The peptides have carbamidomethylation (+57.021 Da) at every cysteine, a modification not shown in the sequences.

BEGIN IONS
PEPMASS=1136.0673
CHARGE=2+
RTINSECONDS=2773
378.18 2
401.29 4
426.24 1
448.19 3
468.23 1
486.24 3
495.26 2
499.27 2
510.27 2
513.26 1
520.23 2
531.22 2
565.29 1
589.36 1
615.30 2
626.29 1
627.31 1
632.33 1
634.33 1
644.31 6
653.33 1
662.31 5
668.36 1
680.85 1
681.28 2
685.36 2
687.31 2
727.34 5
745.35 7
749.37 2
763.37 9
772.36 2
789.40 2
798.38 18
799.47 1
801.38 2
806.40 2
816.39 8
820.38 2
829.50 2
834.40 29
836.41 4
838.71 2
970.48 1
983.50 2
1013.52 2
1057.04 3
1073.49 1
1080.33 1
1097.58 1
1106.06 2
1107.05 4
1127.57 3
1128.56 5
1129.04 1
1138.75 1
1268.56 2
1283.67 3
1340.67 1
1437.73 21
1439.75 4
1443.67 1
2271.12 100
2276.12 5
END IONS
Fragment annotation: 401.29 is y(3) +ILR, 1283.67 is y(11), 1340.67 is y(12) +G, 1437.73 is y(13) +P, 1013.52 is y(19) 2+, 1057.04 is y(20) 2+ +S, 448.19 is b(5), 662.31 is b(7) +TL, 763.37 is b(8) +T, 834.40 is b(9) +A, 1443.67 is b(15), 531.22 is b(6)-H2O, 644.31 is b(7)-H2O, 745.35 is b(8)-H2O, 816.39 is b(9)-H2O, 970.48 is b(11)-H2O, 806.40 is a(9), 1127.57 is precursor-NH3 2+, 2271.12 is precursor
Best candidate: SASAMTLTAPGPNDEQLGEILR
Match confidence: very likely, 90%
Lower-ranked matches: nothing close
PTMs: none
Molecular formula: C95H159N27O35S
Intensity explained: 67%
Bond coverage: 10 of 21
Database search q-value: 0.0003
Species: Caulobacter vibrioides
Precursor neutral mass: 2270.120 Da
Order not fixed by the main ion series: S1-A2, A4-M5, T6-L7, P12-E15, Q16-E19, I20-R22

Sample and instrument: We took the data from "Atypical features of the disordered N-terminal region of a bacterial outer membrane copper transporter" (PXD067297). The analysed material came from Caulobacter vibrioides NA1000. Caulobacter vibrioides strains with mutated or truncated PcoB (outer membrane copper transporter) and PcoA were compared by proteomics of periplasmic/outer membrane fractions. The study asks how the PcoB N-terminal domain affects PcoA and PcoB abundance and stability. Experimental condition: strain: NA1000; medium: PYE. Digestion protease: trypsin. Data were collected on timsTOF Pro.